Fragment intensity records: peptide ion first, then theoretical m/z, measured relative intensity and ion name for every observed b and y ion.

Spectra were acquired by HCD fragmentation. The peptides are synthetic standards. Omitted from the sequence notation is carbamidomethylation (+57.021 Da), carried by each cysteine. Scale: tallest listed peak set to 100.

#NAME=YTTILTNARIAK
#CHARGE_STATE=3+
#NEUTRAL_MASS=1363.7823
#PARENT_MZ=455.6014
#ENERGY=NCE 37
peak_mz|int|Annotation
147.1128|16|y1
218.1499|7|y2
265.1183|11|b2
331.2340|4|y3
336.7112|3|y6²⁺
387.2350|15|y7²⁺
443.7771|19|y8²⁺
487.3351|6|y4
500.3191|3|y9²⁺
550.8430|2|y10²⁺
558.3722|16|y5
672.4152|42|y6
773.4628|100|y7
886.5469|93|y8
999.6309|12|y9

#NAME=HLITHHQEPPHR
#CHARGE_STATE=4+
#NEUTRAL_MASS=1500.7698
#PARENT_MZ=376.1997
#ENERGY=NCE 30
peak_mz|int|Annotation
175.1190|54|y1
251.1503|61|b2
253.6453|20|y4²⁺
300.8193|12|y7³⁺
312.1779|70|y2
370.2036|23|b6²⁺
409.2306|100|y3
434.2328|36|b7²⁺
450.7254|13|y7²⁺
465.2820|12|b4
498.7541|31|b8²⁺
506.2834|65|y4
602.3409|9|b5
626.3207|11|y10²⁺
763.3846|9|y6
900.4435|9|y7

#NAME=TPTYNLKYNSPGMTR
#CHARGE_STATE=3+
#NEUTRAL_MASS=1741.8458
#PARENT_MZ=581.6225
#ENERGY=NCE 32
peak_mz|int|Annotation
175.1190|14|y1
199.1077|32|b2
276.1666|3|y2
281.1443|29|y5²⁺
300.1554|3|b3
324.6603|3|y6²⁺
407.2071|2|y3
463.2187|3|b4
464.2286|25|y4
527.2609|17|y9²⁺
548.2771|47|b9²⁺
561.2814|100|y5
577.2617|3|b5
583.8030|12|y10²⁺
640.8244|25|y11²⁺
648.3134|39|y6
690.3457|7|b6
722.3561|38|y12²⁺
762.3563|49|y7
772.8799|60|y13²⁺
821.4063|12|y14²⁺
925.4196|65|y8
1053.5146|19|y9
1166.5986|6|y10

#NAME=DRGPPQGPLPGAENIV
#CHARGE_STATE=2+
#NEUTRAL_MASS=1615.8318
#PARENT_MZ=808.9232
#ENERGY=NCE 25
peak_mz|int|Annotation
231.1703|4|y2
272.1353|5|b2
329.1568|3|b3
345.2133|3|y3
426.2096|2|b4
508.2696|1|b10²⁺
523.2623|1|b5
536.7803|2|b11²⁺
572.2989|6|b12²⁺
636.8202|12|b13²⁺
651.3209|17|b6
693.8417|49|b14²⁺
699.3672|46|y7
708.3423|6|b7
750.3837|100|b15²⁺
909.5040|2|y9
918.4792|82|b9
966.5255|7|y10
1015.5320|2|b10
1072.5535|4|b11
1143.5906|7|b12
1272.6332|8|b13
1345.7111|2|y14
1386.6760|5|b14

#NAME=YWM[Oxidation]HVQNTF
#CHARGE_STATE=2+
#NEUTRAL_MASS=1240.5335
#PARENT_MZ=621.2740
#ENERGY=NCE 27
peak_mz|int|Annotation
166.0863|93|y1
267.1339|91|y2
350.1499|42|b2
431.1892|21|b6²⁺
488.2107|47|b7²⁺
497.1853|13|b3
538.7346|78|b8²⁺
634.2442|31|b4
733.3126|60|b5
861.3712|100|b6
892.3982|31|y7
975.4141|74|b7
1076.4618|22|b8